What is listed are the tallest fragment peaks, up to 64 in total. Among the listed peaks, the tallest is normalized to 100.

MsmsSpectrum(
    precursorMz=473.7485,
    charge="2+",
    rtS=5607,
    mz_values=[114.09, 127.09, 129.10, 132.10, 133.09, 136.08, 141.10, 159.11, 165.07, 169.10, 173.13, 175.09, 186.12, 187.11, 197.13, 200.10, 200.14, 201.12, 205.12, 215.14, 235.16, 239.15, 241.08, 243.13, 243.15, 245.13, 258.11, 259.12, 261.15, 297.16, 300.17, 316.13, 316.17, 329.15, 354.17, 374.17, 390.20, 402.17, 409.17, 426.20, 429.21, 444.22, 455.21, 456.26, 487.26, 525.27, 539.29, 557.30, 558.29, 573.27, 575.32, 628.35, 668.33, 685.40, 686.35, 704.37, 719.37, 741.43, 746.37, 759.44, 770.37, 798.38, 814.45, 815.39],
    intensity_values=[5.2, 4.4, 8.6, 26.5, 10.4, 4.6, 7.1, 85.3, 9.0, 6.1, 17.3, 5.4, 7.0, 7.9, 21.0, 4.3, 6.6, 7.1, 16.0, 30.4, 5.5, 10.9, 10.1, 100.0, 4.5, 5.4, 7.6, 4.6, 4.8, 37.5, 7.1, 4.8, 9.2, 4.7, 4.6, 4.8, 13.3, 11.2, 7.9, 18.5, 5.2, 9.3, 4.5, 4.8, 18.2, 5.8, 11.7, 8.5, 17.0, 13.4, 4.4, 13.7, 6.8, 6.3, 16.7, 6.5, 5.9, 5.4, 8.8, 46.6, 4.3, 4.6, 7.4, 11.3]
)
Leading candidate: LEFPAQEL, 0.99
Modifications: none
Chemical formula: C44H67N9O14
Bonds covered: 6 of 7
Protein: Transcription elongation factor SPT5 (SUPT5H, O00267)
Position in protein: 461-468
Species: Homo sapiens
Order not shown by the fragments: L1-E2
Peak annotations:
243.13 → b2
297.16 → internal PAQ
215.14 → a2
132.10 → y1
426.20 → internal PAQE
487.26 → b4
558.29 → b5
686.35 → b6
390.20 → b3
539.29 → y5-H2O
815.39 → b7
444.22 → internal FPAQ
316.17 → internal FPA
557.30 → y5
704.37 → y6
114.09 → y1-H2O
261.15 → y2
374.17 → internal EFP
329.15 → internal AQE
798.38 → b7-NH3

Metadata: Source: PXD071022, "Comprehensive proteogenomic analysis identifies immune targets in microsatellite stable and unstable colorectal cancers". Species of origin: Homo sapiens. Experimental condition: material: primary tumor tissue (colon); clinical group: colorectal adenocarcinoma; extract: HLA class I peptides (W6/32 immunoprecipitation). Digestion protocol: none (no protease). Data were collected on Orbitrap Ascend.